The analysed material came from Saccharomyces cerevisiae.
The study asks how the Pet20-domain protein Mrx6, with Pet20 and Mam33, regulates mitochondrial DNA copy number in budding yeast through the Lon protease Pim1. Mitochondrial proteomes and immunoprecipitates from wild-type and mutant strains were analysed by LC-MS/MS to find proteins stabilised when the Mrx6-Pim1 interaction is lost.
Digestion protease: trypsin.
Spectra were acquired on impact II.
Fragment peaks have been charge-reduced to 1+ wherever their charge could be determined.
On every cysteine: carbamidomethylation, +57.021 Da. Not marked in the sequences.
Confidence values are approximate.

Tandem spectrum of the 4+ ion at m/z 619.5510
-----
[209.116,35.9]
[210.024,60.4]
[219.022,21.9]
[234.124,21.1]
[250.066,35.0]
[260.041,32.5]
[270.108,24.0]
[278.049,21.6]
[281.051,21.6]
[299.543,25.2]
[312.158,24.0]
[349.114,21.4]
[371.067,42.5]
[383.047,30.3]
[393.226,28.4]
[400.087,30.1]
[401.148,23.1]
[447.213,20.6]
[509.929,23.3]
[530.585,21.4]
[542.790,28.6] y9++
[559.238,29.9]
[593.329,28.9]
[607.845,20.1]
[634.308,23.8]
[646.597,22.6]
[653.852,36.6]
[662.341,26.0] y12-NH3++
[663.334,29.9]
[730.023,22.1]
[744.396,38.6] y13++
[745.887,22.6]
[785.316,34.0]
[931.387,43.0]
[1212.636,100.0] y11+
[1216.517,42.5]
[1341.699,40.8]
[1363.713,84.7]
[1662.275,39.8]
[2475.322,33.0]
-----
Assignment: VGDPFDEEVFQGAQTSDKQLHK
Match probability: 60%
Other possibilities: other, probability 40%